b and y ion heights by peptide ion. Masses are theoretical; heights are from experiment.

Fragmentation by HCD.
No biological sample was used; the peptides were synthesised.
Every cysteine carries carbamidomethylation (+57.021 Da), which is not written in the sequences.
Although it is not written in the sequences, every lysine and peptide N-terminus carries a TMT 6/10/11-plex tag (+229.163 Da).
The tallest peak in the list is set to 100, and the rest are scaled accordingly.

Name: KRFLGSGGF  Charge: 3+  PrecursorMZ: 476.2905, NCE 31
166.0863 / 57 (y1)
223.1077 / 23 (y2)
280.1292 / 2 (y3)
294.2177 / 1 (b1²⁺)
372.2682 / 3 (b2²⁺)
424.1827 / 1 (y5)
445.8025 / 2 (b3²⁺)
502.3445 / 4 (b4²⁺)
530.8552 / 7 (b5²⁺)
574.3712 / 14 (b6²⁺)
602.8820 / 49 (b7²⁺)
631.3927 / 100 (b8²⁺)

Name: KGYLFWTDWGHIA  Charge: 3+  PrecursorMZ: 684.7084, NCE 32
203.1390 / 4 (y2)
340.1979 / 7 (y3)
397.2194 / 2 (y4)
404.2601 / 4 (b3²⁺)
460.8021 / 9 (b4²⁺)
534.3363 / 16 (b5²⁺)
583.2987 / 6 (y5)
587.4281 / 2 (b1)
627.3760 / 11 (b6²⁺)
677.8998 / 10 (b7²⁺)
698.3256 / 2 (y6)
735.4133 / 94 (b8²⁺)
828.4529 / 15 (b9²⁺)
856.9637 / 100 (b10²⁺)
920.5970 / 2 (b4)
925.4932 / 3 (b11²⁺)
1067.6654 / 4 (b5)
1253.7446 / 1 (b6)

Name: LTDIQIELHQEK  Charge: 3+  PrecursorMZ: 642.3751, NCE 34
317.1921 / 3 (y3²⁺)
343.2543 / 9 (b1)
376.2757 / 34 (y1)
385.7216 / 100 (y4²⁺)
442.2636 / 27 (y5²⁺)
444.3019 / 3 (b2)
505.3183 / 44 (y2)
506.7849 / 6 (y6²⁺)
559.3289 / 32 (b3)
563.3269 / 4 (y7²⁺)
627.3562 / 1 (y8²⁺)
633.3769 / 54 (y3)
646.8742 / 10 (b9²⁺)
672.4130 / 15 (b4)
683.8983 / 5 (y9²⁺)
710.9035 / 7 (b10²⁺)
770.4358 / 23 (y4)
775.4248 / 3 (b11²⁺)
791.9355 / 2 (y11²⁺)
800.4716 / 29 (b5)
883.5199 / 7 (y5)
913.5556 / 9 (b6)
1012.5625 / 5 (y6)
1042.5981 / 23 (b7)
1155.6823 / 3 (b8)

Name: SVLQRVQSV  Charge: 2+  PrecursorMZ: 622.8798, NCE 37
118.0863 / 17 (y1)
205.1183 / 35 (y2)
317.2022 / 66 (b1)
333.1768 / 13 (y3)
407.2608 / 88 (b5²⁺)
416.2707 / 85 (b2)
432.2453 / 2 (y4)
456.7950 / 16 (b6²⁺)
520.8243 / 53 (b7²⁺)
529.3547 / 100 (b3)
564.3403 / 35 (b8²⁺)
588.3464 / 11 (y5)
657.4133 / 38 (b4)
716.4050 / 14 (y6)
813.5144 / 3 (b5)
829.4890 / 27 (y7)
912.5828 / 2 (b6)
928.5574 / 22 (y8)
1040.6414 / 1 (b7)

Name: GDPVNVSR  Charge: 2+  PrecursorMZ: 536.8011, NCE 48
175.1190 / 72 (y1)
262.1510 / 10 (y2)
287.1917 / 15 (b1)
361.2194 / 7 (y3)
402.2186 / 100 (b2)
475.2623 / 5 (y4)
499.2714 / 41 (b3)
598.3398 / 20 (b4)
671.3835 / 48 (y6)
712.3827 / 16 (b5)

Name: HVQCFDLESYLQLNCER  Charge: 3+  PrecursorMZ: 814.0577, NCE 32
175.1190 / 13 (y1)
297.6817 / 5 (b3²⁺)
304.1616 / 4 (y2)
367.2291 / 10 (b1)
377.6970 / 18 (b4²⁺)
410.1925 / 1 (y6²⁺)
451.2312 / 4 (b5²⁺)
464.1922 / 7 (y3)
466.2975 / 16 (b2)
508.7447 / 100 (b6²⁺)
565.2867 / 16 (b7²⁺)
578.2351 / 26 (y4)
594.3561 / 23 (b3)
629.8080 / 19 (b8²⁺)
656.3035 / 29 (y10²⁺)
673.3240 / 13 (b9²⁺)
691.3192 / 30 (y5)
754.3868 / 10 (b4)
819.3777 / 38 (y6)
901.4552 / 8 (b5)
932.4619 / 35 (y7)
1016.4821 / 26 (b6)
1095.5251 / 14 (y8)
1129.5662 / 8 (b7)
1182.5571 / 28 (y9)
1258.6088 / 7 (b8)
1311.5997 / 13 (y10)
1345.6407 / 4 (b9)
1424.6838 / 3 (y11)
1508.7041 / 3 (b10)
1539.7108 / 3 (y12)

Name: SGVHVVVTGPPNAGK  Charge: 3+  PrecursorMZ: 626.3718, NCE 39
305.6791 / 100 (b4²⁺)
355.2133 / 54 (b5²⁺)
358.2186 / 12 (y5²⁺)
374.2237 / 3 (b2)
376.2757 / 10 (y1)
404.7476 / 27 (b6²⁺)
406.7450 / 29 (y6²⁺)
433.2972 / 18 (y2)
454.2818 / 3 (b7²⁺)
473.2921 / 33 (b3)
504.3343 / 13 (y3)
533.3163 / 2 (b9²⁺)
610.3510 / 37 (b4)
618.3773 / 13 (y4)
687.3906 / 1 (b12²⁺)
709.4194 / 17 (b5)
715.4300 / 31 (y5)
808.4879 / 11 (b6)
812.4828 / 16 (y6)
869.5042 / 11 (y7)
907.5563 / 3 (b7)
970.5519 / 9 (y8)
1065.6254 / 2 (b9)
1069.6204 / 3 (y9)

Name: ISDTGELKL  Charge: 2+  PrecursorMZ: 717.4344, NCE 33
343.2543 / 61 (b1)
430.2863 / 16 (b2)
489.3598 / 25 (y2)
545.3132 / 100 (b3)
546.3109 / 14 (y8²⁺)
602.4438 / 31 (y3)
646.3609 / 13 (b4)
651.8871 / 81 (b8²⁺)
703.3824 / 8 (b5)
788.5079 / 18 (y5)
832.4250 / 24 (b6)
889.5556 / 65 (y6)
945.5090 / 13 (b7)
1004.5825 / 11 (y7)
1091.6146 / 50 (y8)

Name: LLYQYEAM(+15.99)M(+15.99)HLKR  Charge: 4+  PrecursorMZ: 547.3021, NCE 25
175.1190 / 2 (y1)
343.2543 / 5 (b1)
383.2141 / 6 (y7³⁺)
391.7635 / 2 (y4²⁺)
426.2283 / 5 (y8³⁺)
456.3383 / 60 (b2)
465.2812 / 2 (y5²⁺)
480.5827 / 16 (y9³⁺)
523.2689 / 3 (y10³⁺)
538.7990 / 14 (y6²⁺)
574.3175 / 57 (y7²⁺)
577.6234 / 1 (y11³⁺)
619.4017 / 57 (b3)
638.8388 / 70 (y8²⁺)
671.3632 / 1 (b12³⁺)
720.3705 / 100 (y9²⁺)
747.4603 / 54 (b4)
784.3998 / 10 (y10²⁺)
910.5236 / 8 (b5)
1039.5662 / 2 (b6)

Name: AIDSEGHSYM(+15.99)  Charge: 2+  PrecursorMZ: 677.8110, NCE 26
166.0532 / 53 (y1)
329.1166 / 30 (y2)
416.1486 / 22 (y3)
470.2403 / 66 (b7²⁺)
513.7563 / 100 (b8²⁺)
529.3184 / 38 (b3)
553.2075 / 9 (y4)
595.2880 / 55 (b9²⁺)
610.2290 / 12 (y5)
745.3929 / 28 (b5)
802.4144 / 56 (b6)
826.3036 / 16 (y7)
939.4733 / 67 (b7)
1026.5054 / 26 (b8)

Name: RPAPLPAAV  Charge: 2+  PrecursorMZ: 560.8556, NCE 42
118.0863 / 14 (y1)
189.1234 / 19 (y2)
260.1605 / 4 (y3)
326.2106 / 39 (b4²⁺)
357.2133 / 22 (y4)
382.7527 / 55 (b5²⁺)
386.2713 / 24 (b1)
431.2790 / 100 (b6²⁺)
466.7976 / 71 (b7²⁺)
483.3241 / 2 (b2)
502.3161 / 13 (b8²⁺)
554.3612 / 11 (b3)
567.3501 / 1 (y6)
651.4139 / 8 (b4)
764.4980 / 37 (b5)
861.5508 / 2 (b6)
932.5879 / 7 (b7)
1003.6250 / 1 (b8)

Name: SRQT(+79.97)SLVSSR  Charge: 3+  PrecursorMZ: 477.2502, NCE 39
175.1190 / 92 (y1)
224.6293 / 4 (y4²⁺)
237.1553 / 67 (b2²⁺)
262.1510 / 14 (y2)
301.1846 / 17 (b3²⁺)
317.2022 / 4 (b1)
349.1830 / 65 (y3)
391.6916 / 5 (b4²⁺)
448.2514 / 100 (y4)
473.3033 / 21 (b2)
491.7497 / 4 (b6²⁺)
561.3355 / 47 (y5)
648.3675 / 62 (y6)